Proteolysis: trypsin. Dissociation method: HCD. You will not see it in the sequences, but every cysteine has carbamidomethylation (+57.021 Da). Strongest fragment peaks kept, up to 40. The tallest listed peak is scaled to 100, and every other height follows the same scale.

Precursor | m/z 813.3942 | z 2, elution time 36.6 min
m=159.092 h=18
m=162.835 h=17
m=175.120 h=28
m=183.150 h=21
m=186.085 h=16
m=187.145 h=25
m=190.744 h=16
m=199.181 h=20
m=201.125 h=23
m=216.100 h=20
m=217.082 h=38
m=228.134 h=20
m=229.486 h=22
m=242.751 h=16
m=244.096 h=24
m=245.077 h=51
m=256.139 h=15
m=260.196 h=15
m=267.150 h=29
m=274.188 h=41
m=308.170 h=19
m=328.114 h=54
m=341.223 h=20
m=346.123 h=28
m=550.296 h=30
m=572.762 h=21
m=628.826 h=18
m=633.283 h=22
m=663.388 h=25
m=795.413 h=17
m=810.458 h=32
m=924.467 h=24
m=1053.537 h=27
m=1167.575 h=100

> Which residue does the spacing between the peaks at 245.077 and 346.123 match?
The observed gap, 101.046, agrees with the residue mass of threonine (T), 101.048.

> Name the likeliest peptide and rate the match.
1. DETINENFIFEVR [firm]

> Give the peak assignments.
y_9 = 1167.575; b_3-H2O = 328.114; b_2 = 245.077; y_2 = 274.188; a_2 = 217.082; y_6 = 810.458; y_4 = 550.296; b_3 = 346.123; y_1 = 175.120; y_8 = 1053.537; y_5 = 663.388; internal-NE = 244.096; internal-IN = 228.134; internal-NE-CO = 216.100

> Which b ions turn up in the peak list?
b2 and b3.

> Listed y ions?
y1, y2, y4, y5, y6, y8 and y9.

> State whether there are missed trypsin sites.
Zero missed sites.